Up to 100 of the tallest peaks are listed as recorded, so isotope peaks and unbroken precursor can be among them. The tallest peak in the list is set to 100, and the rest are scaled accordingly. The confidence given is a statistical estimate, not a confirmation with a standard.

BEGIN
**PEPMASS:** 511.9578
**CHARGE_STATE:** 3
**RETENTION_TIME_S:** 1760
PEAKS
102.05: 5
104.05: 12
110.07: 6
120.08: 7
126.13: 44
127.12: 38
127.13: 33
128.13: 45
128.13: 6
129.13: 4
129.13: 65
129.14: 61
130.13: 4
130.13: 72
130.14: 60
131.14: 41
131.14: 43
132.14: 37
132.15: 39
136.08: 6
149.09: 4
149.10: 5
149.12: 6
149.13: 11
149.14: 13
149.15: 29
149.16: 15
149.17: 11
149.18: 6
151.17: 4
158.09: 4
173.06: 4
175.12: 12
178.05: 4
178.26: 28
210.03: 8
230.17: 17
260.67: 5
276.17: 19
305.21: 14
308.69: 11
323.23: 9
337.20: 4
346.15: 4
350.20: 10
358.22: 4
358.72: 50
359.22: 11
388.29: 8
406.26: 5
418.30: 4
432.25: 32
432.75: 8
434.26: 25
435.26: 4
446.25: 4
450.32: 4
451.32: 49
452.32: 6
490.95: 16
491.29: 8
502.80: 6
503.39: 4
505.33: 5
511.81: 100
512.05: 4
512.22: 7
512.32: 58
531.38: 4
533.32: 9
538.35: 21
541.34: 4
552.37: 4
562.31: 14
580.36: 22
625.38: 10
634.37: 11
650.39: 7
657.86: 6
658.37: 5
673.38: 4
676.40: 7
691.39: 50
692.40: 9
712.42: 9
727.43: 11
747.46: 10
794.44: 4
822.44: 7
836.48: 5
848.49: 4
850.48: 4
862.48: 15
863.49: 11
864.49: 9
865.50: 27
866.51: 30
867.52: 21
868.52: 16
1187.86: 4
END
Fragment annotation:
mz,ion
451.32,y1 +K(tmtpro)
538.35,y2 +S
625.38,y3 +S
712.42,y4 +S
434.26,b1 +(tmtpro)-E
533.32,b2 +V
634.37,b3 +T
691.39,b4 +G
822.44,b5 +M
260.67,y2-H2O^2
673.38,b4-H2O
406.26,a1
505.33,a2
794.44,a5
102.05,imm(E)
104.05,imm(M)
305.21,cleaved tag
126.13,tag reporter
127.12,tag reporter
127.13,tag reporter
128.13,tag reporter
128.13,tag reporter
129.13,tag reporter
129.13,tag reporter
129.14,tag reporter
130.13,tag reporter
130.13,tag reporter
130.14,tag reporter
131.14,tag reporter
131.14,tag reporter
132.14,tag reporter
132.15,tag reporter
435.26,b1 M+1
452.32,y1 M+1
692.40,b4 M+1
Hits:
- (tmtpro)-EVTGMSSSK(tmtpro) 0.90
Formula: C52[13C]14H114N12[15N]4O22S
Theoretical neutral mass: 1532.8365 Da
Mass error: +9.8 ppm
Intensity explained: 51%
Protein: Translation initiation factor eIF2B subunit delta (Eif2b4, Q61749)
Neutral mass: 1532.852 Da
Order not shown by the fragments: none

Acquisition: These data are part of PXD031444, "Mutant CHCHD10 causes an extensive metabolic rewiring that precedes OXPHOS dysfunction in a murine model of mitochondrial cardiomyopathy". The sample under study is from Mus musculus. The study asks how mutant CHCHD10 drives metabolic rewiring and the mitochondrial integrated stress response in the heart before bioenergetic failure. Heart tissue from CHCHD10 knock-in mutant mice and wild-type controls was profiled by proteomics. Experimental condition: material: heart. Cleaved with trypsin. Acquired on Orbitrap Fusion Lumos with HCD.